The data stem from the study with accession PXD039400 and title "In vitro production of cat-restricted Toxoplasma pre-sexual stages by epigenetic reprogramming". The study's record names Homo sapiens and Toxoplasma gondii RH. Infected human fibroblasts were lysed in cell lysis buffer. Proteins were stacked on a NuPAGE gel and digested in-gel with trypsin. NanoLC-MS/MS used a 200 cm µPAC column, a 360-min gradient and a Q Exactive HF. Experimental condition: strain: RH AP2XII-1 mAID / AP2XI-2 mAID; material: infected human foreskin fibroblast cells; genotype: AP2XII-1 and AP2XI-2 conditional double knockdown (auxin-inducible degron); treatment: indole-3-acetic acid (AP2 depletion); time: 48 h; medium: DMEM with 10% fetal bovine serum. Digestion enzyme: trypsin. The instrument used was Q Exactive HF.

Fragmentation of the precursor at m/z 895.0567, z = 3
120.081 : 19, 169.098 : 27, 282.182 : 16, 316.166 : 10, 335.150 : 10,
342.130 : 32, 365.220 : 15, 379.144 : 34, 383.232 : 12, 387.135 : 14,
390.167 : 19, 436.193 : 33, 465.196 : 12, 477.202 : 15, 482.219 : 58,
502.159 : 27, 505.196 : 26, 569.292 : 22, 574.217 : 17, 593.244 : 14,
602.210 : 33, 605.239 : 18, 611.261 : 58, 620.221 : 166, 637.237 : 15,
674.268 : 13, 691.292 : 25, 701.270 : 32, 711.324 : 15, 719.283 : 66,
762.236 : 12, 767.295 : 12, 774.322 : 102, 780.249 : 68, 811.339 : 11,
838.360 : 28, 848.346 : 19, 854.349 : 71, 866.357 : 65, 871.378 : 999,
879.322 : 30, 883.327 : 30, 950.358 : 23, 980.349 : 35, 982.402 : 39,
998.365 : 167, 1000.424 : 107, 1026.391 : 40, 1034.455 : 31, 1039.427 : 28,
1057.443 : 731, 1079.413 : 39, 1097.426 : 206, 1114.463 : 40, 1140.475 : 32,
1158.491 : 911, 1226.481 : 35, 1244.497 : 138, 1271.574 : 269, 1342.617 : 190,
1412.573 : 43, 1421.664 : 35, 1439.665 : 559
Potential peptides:
  FAC[Carbamidomethyl]PEDYDVFPAITGEPYEFC[Carbamidomethyl]R	99%
PTMs: carbamidomethylation on C3 and carbamidomethylation on C21; Elemental formula: C122H167N27O38S2; Explained intensity: 90%; Bond coverage: 16 of 21; Source protein: SAG-related sequence protein SRS48Q (TGVEG_442290, V4Z6T0); Residues: 68-89; Stretches of unproven order: F1-C3, P4-E5, D6-Y7, C21-R22
Peak labels: 120.081 F immonium; 169.098 int. PA; 282.182 int. PAI; 316.166 int. FPA; 335.150 y2; 342.130 int. PED; 379.144 b3; 383.232 int. PAIT; 387.135 int. C[Carbamidomethyl]PE; 390.167 int. EPY; 436.193 y6(2+); 465.196 y3-NH3; 482.219 y3; 502.159 int. C[Carbamidomethyl]PED; 505.196 int. PEDY; 569.292 int. PAITGE; 605.239 b5; 611.261 y4; 620.221 int. PEDYD; 711.324 y12-H2O(2+); 774.322 y5; 854.349 y6-NH3; 871.378 y6; 883.327 b7; 980.349 b8-H2O; 982.402 y7-H2O; 998.365 b8; 1000.424 y7; 1039.427 y8-H2O; 1057.443 y8; 1079.413 b9-H2O; 1097.426 b9; 1140.475 y9-H2O; 1158.491 y9; 1226.481 b10-H2O; 1244.497 b10; 1271.574 y10; 1342.617 y11; 1412.573 b12; 1421.664 y12-H2O; 1439.665 y12